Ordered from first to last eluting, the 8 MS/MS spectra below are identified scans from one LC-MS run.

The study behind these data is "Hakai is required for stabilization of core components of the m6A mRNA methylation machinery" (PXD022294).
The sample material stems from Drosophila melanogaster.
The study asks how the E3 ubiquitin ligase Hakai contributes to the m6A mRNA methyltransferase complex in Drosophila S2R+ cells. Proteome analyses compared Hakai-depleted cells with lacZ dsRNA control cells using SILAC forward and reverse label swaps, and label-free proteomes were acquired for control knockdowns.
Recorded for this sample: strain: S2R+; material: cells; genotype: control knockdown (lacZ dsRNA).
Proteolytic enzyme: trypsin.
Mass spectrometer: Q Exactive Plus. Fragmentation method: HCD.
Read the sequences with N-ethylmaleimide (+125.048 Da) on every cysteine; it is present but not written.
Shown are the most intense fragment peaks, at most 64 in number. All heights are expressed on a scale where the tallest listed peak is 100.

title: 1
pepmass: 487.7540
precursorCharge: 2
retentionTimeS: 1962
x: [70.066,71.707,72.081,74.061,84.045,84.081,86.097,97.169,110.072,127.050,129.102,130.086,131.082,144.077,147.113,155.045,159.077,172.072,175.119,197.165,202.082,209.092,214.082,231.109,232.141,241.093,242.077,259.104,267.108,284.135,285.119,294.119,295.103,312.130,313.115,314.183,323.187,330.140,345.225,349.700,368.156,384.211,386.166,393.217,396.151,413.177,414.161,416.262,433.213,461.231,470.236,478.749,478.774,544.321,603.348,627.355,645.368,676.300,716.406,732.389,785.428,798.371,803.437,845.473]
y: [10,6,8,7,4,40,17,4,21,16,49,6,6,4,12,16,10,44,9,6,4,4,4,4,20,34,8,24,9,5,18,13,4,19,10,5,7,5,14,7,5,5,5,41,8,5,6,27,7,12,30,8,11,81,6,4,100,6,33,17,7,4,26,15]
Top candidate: GNSATGAALGR, 99%
PTMs: none | Molecular formula: C38H67N15O15 | Calculated monoisotopic mass: 973.4941 Da | Order not fixed by the main ion series: G1-N2, G6-A7
Identified fragments: y7+ = 645.368; y6+ = 544.321; b2+ = 172.072; y9-H2O++ = 393.217; b3-H2O+ = 241.093; y8+ = 716.406; y4+ = 416.262; y9+ = 803.437; b3+ = 259.104; y2+ = 232.141; b4-H2O+ = 312.130; Imm-L/I = 86.097; b2-NH3+ = 155.045; y3+ = 345.225; int SA = 159.077; b4-NH3+ = 313.115; y1+ = 175.119; b3-NH3+ = 242.077; precursor-H2O++ = 478.749; y7++ = 323.187; y9-H2O+ = 785.428; Imm-T = 74.061; y8-H2O++ = 349.700; int SA-CO = 131.082; b5-NH3+ = 414.161; b4+ = 330.140; y7-H2O++ = 314.183; b5-H2O+ = 413.177; int NS = 202.082; y7-H2O+ = 627.355; a2+ = 144.077; a3+ = 231.109

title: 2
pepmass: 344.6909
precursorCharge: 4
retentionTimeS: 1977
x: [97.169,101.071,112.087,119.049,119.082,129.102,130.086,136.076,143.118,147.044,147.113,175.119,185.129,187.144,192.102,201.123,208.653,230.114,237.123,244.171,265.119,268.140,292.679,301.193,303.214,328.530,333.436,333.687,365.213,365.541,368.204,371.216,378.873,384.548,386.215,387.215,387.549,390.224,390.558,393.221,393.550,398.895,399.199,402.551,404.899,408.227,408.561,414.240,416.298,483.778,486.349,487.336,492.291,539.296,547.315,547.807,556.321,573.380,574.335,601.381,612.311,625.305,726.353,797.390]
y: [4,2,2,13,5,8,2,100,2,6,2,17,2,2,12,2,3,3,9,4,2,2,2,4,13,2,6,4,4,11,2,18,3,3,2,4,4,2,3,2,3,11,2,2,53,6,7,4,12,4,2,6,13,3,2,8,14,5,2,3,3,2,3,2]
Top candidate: YTQRPENALKR, 99%
PTMs: none | Molecular formula: C59H98N20O18 | Calculated monoisotopic mass: 1374.7368 Da | Order not fixed by the main ion series: P5-E6
Identified fragments: Imm-Y = 136.076; y10+++ = 404.899; y9+++ = 371.216; y1+ = 175.119; y9++ = 556.321; y8++ = 492.291; y2+ = 303.214; y3+ = 416.298; a2+ = 237.123; y9-NH3++ = 547.807; y4+ = 487.336; y5++ = 301.193; y7++ = 414.240; y4++ = 244.171; y8-NH3++ = 483.778; y5+ = 601.381; int TQ = 230.114; y3++ = 208.653; b2+ = 265.119; y8+++ = 328.530; Imm-R-NH3 = 112.087; int TQR = 386.215; y9-H2O++ = 547.315; Imm-Q = 101.071; int AL = 185.129; y5-NH3++ = 292.679; int TQR-H2O = 368.204

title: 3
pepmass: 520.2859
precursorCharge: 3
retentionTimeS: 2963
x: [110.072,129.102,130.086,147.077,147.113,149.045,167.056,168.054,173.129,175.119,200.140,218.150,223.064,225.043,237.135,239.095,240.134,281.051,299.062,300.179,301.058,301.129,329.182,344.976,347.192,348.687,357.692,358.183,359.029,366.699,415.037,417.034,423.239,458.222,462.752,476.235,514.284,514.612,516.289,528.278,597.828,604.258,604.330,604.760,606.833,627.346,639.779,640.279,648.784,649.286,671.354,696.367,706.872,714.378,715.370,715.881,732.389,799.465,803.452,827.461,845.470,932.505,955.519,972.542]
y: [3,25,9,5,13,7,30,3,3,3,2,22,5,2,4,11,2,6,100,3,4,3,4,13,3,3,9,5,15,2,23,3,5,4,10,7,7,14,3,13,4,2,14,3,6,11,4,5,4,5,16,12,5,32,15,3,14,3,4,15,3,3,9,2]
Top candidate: IREEVSIQKEEAK, 99%
PTMs: none | Molecular formula: C66H115N19O24 | Calculated monoisotopic mass: 1557.8362 Da | Order not fixed by the main ion series: I1-E4
Identified fragments: b6+ = 714.378; y1-H2O+ = 129.102; y2+ = 218.150; b11++ = 671.354; b7+ = 827.461; y5+ = 604.330; y6+ = 732.389; precursor-NH3+++ = 514.612; b4+ = 528.278; y1+ = 147.113; b6-H2O+ = 696.367; b5+ = 627.346; b8+ = 955.519; y1-NH3+ = 130.086; b6++ = 357.692; precursor-H2O+++ = 514.284; y4+ = 476.235; b10++ = 606.833; y6-NH3++ = 358.183; b12++ = 706.872; y7++ = 423.239; y4-H2O+ = 458.222; b10-H2O++ = 597.828; y3-H2O+ = 329.182; y8+ = 932.505; y7+ = 845.470; y3+ = 347.192; b6-H2O++ = 348.687; a7+ = 799.465; y9++ = 516.289; y2-H2O+ = 200.140; y6++ = 366.699

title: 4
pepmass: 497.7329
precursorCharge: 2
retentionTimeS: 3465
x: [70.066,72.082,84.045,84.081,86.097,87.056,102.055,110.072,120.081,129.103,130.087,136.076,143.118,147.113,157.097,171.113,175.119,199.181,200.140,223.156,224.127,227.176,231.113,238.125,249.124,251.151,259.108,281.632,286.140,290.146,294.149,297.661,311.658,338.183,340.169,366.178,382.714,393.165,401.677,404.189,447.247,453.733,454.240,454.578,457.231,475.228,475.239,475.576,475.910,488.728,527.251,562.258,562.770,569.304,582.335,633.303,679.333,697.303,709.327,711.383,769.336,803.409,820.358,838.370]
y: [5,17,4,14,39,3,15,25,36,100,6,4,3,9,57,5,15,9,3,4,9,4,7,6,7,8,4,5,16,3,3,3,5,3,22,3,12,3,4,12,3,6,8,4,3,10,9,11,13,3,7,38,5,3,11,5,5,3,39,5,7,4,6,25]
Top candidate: GVEFSANDR, 99%
PTMs: none | Molecular formula: C41H63N13O16 | Calculated monoisotopic mass: 993.4516 Da | Order not fixed by the main ion series: G1-V2
Identified fragments: a2+ = 129.103; b2+ = 157.097; y6+ = 709.327; y5+ = 562.258; Imm-F = 120.081; y7+ = 838.370; Imm-V = 72.082; b3+ = 286.140; y1+ = 175.119; Imm-E = 102.055; y3+ = 404.189; y4+ = 475.228; y5++ = 281.632; Imm-E-H2O = 84.045; precursor-H2O++ = 488.728; Imm-N = 87.056; y2+ = 290.146
Likely also present: HLSHFGINM[+15.9949]AAM[+15.9949]K/3 at m/z 496.91, with y1+ = 147.113; b2+ = 251.151; y2+ = 294.149; b3+ = 338.183; b4+ = 475.239; b6+ = 679.333; y6+ = 697.303

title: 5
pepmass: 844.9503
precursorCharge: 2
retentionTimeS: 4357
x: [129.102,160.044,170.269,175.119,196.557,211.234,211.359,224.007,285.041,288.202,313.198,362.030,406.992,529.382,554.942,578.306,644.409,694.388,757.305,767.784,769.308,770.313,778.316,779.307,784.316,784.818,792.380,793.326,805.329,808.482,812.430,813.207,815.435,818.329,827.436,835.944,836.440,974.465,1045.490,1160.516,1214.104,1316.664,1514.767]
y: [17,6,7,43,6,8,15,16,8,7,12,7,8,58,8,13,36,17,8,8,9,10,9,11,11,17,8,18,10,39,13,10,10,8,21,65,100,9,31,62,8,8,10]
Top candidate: VGRDTINSSDDKILR, 90%
PTMs: none | Molecular formula: C69H121N23O26 | Calculated monoisotopic mass: 1687.8853 Da | Order not fixed by the main ion series: V1-R3, D4-D10, K12-I13
Identified fragments: precursor-NH3++ = 836.440; precursor-H2O++ = 835.944; b11+ = 1160.516; y4+ = 529.382; y1+ = 175.119; y5+ = 644.409; b10+ = 1045.490; a2+ = 129.102; b3+ = 313.198; b14+ = 1514.767; y2+ = 288.202

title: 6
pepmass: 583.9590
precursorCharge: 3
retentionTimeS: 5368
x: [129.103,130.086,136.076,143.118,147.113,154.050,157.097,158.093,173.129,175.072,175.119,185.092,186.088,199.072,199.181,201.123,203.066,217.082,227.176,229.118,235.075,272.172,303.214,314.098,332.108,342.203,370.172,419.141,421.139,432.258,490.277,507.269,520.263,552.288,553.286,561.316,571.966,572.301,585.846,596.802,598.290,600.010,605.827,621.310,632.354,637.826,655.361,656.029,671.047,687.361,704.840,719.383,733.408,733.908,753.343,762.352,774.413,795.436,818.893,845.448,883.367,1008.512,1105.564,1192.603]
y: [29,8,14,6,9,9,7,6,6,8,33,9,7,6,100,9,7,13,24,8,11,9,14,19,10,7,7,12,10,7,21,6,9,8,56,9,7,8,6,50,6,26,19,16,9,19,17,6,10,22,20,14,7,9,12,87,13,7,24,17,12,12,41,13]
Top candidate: LIDSESPYANEVEKR, 99%
PTMs: none | Molecular formula: C75H120N20O28 | Calculated monoisotopic mass: 1748.8581 Da | Order not fixed by the main ion series: S4-E5, N10-V12
Identified fragments: a2+ = 199.181; y13++ = 762.352; y9++ = 553.286; y10++ = 596.802; y9+ = 1105.564; y1+ = 175.119; y14++ = 818.893; b2+ = 227.176; y12++ = 704.840; int DSE-H2O = 314.098; y7+ = 845.448; y2+ = 303.214; Imm-Y = 136.076; int SE = 217.082; y6+ = 774.413; y10+ = 1192.603; y8+ = 1008.512; y13-H2O++ = 753.343; int DSES = 419.141; int DSE = 332.108; int ID-CO = 201.123; int SP = 185.092; int DS-CO = 175.072; int ID = 229.118; int AN = 186.088; int DS = 203.066; int SP-CO = 157.097; b3+ = 342.203; y3+ = 432.258; y1-NH3+ = 158.093; int SE-H2O = 199.072
Likely also present: SGAHTSGGGGGGFSAAPFAR/3 at m/z 583.61, with y4+ = 490.277; y5+ = 561.316; y6+ = 632.354; y7+ = 719.383; b12+ = 883.367

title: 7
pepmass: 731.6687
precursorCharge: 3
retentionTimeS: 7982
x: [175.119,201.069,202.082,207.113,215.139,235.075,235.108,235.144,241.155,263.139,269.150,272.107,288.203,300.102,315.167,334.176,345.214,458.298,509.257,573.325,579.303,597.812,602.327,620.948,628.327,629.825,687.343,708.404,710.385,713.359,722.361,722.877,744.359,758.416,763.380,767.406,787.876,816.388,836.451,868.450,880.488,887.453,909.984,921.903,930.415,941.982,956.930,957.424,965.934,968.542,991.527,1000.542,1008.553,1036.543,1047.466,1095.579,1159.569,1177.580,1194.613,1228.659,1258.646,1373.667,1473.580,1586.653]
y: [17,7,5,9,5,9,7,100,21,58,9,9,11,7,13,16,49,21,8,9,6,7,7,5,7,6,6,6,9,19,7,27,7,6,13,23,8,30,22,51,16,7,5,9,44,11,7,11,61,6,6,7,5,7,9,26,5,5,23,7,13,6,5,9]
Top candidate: VYACGSNDYSQLGHDLPTK, 99%
PTMs: only the fixed ones | Molecular formula: C95H141N25O33S | Calculated monoisotopic mass: 2191.9844 Da | Order not fixed by the main ion series: P17-K19
Identified fragments: a2+ = 235.144; y17++ = 965.934; b2+ = 263.139; y3+ = 345.214; y16++ = 930.415; y15++ = 816.388; y10+ = 1095.579; y7+ = 767.406; y4+ = 458.298; y8+ = 880.488; b3+ = 334.176; y11+ = 1258.646; y17-NH3++ = 957.424; y18++ = 1047.466; int AC-CO = 272.107; y16-NH3++ = 921.903; int YA-CO = 207.113; y5+ = 573.325; y6+ = 710.385; y14++ = 787.876; y13++ = 744.359; int YA = 235.108; y17-H2O++ = 956.930; int AC = 300.102; y12+ = 1373.667; y9-NH3+ = 991.527; y12++ = 687.343; y11++ = 629.825; y9+ = 1008.553; int SN = 202.082

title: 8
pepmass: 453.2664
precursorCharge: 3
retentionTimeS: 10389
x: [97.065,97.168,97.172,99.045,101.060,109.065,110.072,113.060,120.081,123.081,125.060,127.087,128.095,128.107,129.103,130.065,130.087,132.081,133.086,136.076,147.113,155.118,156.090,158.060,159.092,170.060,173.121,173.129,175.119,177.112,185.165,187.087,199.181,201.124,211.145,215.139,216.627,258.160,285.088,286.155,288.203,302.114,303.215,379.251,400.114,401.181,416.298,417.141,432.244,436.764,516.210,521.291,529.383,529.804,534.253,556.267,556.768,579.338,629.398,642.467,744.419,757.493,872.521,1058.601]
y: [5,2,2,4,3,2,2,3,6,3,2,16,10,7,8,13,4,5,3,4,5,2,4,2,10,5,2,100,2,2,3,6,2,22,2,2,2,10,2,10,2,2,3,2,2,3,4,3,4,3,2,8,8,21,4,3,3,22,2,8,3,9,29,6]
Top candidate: SIVWDDLLLRK, 99%
PTMs: none | Molecular formula: C63H104N16O17 | Calculated monoisotopic mass: 1356.7765 Da | Order not fixed by the main ion series: S1-I2
Identified fragments: a2+ = 173.129; y7+ = 872.521; b2+ = 201.124; y9++ = 579.338; y8++ = 529.804; Imm-W = 159.092; int VW-CO = 258.160; int VW = 286.155; y6+ = 757.493; y4+ = 529.383; y8-NH3++ = 521.291; y1-H2O+ = 129.103; y5+ = 642.467; y8+ = 1058.601; y1+ = 147.113; y1-NH3+ = 130.087; y3+ = 416.298; y7++ = 436.764; int WDD = 417.141; y2+ = 303.215; int VWD = 401.181; int WD = 302.114; y6++ = 379.251; int VWDD = 516.210